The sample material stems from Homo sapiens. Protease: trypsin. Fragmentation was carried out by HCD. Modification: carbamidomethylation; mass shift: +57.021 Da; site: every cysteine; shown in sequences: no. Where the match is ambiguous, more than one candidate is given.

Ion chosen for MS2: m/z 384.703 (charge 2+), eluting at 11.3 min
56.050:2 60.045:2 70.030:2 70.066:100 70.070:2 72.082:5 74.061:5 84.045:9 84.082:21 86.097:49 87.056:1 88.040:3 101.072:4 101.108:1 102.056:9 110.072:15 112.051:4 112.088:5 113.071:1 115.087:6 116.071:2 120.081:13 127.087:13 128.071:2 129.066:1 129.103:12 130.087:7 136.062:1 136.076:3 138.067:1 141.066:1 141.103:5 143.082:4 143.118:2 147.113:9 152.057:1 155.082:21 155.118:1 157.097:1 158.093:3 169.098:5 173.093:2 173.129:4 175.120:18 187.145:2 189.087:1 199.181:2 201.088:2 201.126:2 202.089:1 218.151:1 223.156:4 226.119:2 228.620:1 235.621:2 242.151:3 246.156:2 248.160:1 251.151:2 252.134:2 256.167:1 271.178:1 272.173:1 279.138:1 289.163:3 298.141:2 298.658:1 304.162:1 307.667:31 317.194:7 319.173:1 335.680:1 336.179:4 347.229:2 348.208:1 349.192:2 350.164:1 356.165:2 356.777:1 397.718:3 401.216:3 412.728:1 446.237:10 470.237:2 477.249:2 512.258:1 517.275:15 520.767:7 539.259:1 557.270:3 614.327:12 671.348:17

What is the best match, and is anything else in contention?
- PGPAEAAR [firm]

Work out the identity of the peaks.
mz,ion
70.066,imm. P
307.667,y6++
155.082,b2
175.120,y1
671.348,y7
517.275,y5
127.087,a2
614.327,y6
446.237,y4
84.045,imm. E-H2O
102.056,imm. E
317.194,y3
115.087,internal-AA-CO
141.103,internal-PA-CO
169.098,internal-PA
112.088,imm. R-NH3
143.082,internal-AA
336.179,y7++
158.093,y1-NH3
226.119,internal-GPA
173.093,internal-AE-CO
201.088,internal-AE
298.141,internal-PAE
252.134,b3
246.156,y2

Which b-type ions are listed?
b2 and b3.

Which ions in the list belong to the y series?
y1, y2, y3, y4, y5, y6 and y7.